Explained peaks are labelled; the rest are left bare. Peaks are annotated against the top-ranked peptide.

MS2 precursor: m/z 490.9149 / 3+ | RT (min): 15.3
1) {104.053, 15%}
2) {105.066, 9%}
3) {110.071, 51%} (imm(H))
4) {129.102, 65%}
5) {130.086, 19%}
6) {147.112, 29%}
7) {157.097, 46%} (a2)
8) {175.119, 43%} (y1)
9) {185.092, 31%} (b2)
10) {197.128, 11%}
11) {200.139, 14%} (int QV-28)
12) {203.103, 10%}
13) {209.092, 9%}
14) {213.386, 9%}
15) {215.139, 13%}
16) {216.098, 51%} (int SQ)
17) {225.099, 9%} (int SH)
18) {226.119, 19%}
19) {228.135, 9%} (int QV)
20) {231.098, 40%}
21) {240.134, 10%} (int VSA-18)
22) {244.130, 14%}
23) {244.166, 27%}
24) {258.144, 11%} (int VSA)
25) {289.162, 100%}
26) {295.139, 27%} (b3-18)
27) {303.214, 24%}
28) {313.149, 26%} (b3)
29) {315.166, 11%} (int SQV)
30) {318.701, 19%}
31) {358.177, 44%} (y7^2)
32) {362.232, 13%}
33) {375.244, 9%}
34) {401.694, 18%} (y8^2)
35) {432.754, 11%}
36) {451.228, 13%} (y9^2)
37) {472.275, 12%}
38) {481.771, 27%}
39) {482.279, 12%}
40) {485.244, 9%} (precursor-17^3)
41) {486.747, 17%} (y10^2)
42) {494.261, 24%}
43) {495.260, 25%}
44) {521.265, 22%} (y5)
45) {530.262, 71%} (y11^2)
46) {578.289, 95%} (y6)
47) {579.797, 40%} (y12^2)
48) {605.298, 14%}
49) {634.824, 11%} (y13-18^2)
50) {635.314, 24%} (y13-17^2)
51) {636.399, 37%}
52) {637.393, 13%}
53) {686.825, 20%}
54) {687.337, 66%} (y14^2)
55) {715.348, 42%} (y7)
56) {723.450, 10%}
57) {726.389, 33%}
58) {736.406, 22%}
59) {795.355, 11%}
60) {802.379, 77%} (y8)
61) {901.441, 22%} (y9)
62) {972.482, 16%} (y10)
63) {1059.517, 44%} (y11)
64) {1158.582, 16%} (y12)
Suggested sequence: PSQVSAVSHGSSTAR
Estimated confidence: 99%
PTMs: none
Molecular formula: C59H99N21O23
Calculated mass: 1469.7223 Da
Explained intensity: 58%
Bond coverage: 11 of 14
Observed mass: 1469.723 Da

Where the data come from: Origin (species): Maribacter sp. MAR_2009_72. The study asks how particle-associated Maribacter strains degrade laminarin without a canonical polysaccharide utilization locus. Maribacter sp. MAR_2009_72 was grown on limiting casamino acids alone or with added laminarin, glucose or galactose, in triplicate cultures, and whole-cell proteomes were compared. The sample: strain: MAR_2009_72 (DSM 29384); material: cells; medium: HaHa_100V with 0.3 g/L casamino acids; treatment: galactose; dose: 2 g/L; time: harvest at OD600 0.25. Digested with trypsin. Fragmentation was carried out by HCD, with Q Exactive HF as the instrument.